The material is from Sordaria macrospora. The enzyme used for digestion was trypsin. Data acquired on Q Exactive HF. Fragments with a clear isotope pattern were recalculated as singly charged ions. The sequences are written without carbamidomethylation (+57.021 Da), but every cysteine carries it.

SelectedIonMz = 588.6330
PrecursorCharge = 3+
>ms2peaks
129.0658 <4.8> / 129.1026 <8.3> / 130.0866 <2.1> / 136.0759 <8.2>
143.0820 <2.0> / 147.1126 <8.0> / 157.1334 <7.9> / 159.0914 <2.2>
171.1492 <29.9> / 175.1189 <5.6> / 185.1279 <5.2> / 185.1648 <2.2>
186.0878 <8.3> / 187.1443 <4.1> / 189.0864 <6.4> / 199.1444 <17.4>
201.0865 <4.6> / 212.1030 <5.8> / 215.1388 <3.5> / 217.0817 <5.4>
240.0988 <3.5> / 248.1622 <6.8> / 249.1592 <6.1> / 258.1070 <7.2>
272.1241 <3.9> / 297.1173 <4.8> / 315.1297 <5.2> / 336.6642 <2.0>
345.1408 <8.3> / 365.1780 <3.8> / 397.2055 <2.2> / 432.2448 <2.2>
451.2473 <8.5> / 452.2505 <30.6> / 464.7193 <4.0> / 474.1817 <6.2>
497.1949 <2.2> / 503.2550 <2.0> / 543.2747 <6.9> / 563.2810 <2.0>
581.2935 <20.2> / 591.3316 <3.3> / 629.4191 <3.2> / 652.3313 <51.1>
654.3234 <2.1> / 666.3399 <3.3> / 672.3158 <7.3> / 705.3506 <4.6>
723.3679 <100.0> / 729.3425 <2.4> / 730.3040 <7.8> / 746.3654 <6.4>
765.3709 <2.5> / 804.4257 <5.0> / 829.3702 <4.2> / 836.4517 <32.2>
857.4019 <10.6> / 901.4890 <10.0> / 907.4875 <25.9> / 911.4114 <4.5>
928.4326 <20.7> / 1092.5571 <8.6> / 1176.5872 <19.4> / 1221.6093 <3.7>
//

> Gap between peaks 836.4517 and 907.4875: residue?
gap=71.0358; residue=alanine (A); residue mass=71.0371

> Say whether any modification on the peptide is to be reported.
Nope.

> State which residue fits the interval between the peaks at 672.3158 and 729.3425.
Spacing 57.0267 -> glycine (G), residue mass 57.0215.

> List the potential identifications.
  VVSEQEGQALAAEFGTK (confidence 0.99)

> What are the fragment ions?
129.1026: y1-H2O | 130.0866: y1-NH3 | 143.0820: internal AA | 147.1126: y1 | 157.1334: internal AL-CO | 171.1492: a2 | 185.1279: internal AL | 186.0878: internal GQ | 189.0864: internal SE-CO | 199.1444: b2 | 201.0865: internal AE | 217.0817: internal SE | 240.0988: internal EQ-H2O | 248.1622: y2 | 258.1070: internal EQ | 272.1241: internal AAE | 297.1173: internal QEG-H2O | 315.1297: internal QEG | 345.1408: internal SEQ | 397.2055: b4-H2O | 452.2505: y4 | 474.1817: internal SEQE | 543.2747: b5 | 563.2810: y5-H2O | 581.2935: y5 | 652.3313: y6 | 666.3399: y13-H2O++ | 672.3158: b6 | 705.3506: y7-H2O | 723.3679: y7 | 729.3425: b7 | 836.4517: y8 | 857.4019: b8 | 907.4875: y9 | 911.4114: b9-NH3 | 928.4326: b9 | 1092.5571: y11 | 1221.6093: y12

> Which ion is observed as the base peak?
The peak at m/z 723.3679 is assigned to y7, which represents the last 7 residues (AAEFGTK), charge 1+.

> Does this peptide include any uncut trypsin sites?
No missed sites.

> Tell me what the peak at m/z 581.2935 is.
Peak m/z 581.2935 -> y5: the last 5 residues (EFGTK), charge 1+.